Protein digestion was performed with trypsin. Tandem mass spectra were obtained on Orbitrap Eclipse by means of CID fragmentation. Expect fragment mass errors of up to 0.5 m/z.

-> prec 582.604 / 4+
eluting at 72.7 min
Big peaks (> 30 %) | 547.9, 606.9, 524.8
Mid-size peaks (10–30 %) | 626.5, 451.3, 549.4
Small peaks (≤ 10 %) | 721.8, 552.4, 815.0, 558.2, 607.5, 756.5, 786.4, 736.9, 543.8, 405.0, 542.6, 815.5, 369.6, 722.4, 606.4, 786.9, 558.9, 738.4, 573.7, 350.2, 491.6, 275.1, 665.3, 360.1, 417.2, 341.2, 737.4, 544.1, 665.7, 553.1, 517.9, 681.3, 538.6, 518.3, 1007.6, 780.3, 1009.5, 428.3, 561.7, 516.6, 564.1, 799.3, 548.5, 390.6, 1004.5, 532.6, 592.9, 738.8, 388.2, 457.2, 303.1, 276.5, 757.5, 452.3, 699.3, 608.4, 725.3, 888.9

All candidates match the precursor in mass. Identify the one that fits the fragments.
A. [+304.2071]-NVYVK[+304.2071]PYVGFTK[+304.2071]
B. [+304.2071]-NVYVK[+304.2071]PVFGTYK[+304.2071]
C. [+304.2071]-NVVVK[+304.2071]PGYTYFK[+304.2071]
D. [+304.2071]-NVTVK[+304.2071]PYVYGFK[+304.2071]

Select A ([+304.2071]-NVYVK[+304.2071]PYVGFTK[+304.2071]). Matched b and y ion counts: 18 for A, 8 for B, 2 for C and 2 for D.

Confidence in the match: confident
Assigned peaks: 451.3 y1, 452.3 y1 isotope, 549.4 y7-H2O++, 552.4 y2, 606.9 b5++, 681.3 b3, 736.9 b7++, 738.4 y4-H2O, 756.5 y4, 757.5 y4 isotope, 786.4 b8++, 815.0 b9++ or y9-H2O++